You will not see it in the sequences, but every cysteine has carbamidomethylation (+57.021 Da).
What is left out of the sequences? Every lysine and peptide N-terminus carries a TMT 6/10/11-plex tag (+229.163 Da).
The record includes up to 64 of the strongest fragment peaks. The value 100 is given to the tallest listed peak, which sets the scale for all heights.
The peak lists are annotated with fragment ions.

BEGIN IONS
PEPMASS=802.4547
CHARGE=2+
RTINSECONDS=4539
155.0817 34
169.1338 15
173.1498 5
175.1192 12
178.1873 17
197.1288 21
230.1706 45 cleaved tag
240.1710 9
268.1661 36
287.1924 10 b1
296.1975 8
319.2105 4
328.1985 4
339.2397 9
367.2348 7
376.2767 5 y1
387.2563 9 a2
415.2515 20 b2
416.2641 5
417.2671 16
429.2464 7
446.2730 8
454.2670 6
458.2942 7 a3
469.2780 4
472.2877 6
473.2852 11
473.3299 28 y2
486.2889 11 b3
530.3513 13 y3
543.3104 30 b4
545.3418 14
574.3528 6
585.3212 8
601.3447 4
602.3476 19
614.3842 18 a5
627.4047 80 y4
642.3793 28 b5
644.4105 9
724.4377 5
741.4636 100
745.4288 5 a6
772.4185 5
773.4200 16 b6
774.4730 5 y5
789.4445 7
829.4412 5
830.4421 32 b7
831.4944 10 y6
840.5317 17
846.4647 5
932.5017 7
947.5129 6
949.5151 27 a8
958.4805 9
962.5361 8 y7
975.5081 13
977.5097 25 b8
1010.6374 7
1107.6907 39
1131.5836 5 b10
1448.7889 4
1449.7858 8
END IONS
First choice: GQAGVMGFPGPK
Assignment confidence: 99%
Formula: C67[13C]8H120N16[15N]2O18S
Intensity explained: 45%
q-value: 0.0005
Species: Homo sapiens
Observed mass: 1602.895 Da
Order taken from the database: none

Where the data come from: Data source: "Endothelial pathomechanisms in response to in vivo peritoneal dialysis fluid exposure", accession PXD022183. The sample material stems from Homo sapiens. Peptides were produced with trypsin as the protease. The instrument in this experiment was Q Exactive; ions were fragmented by HCD.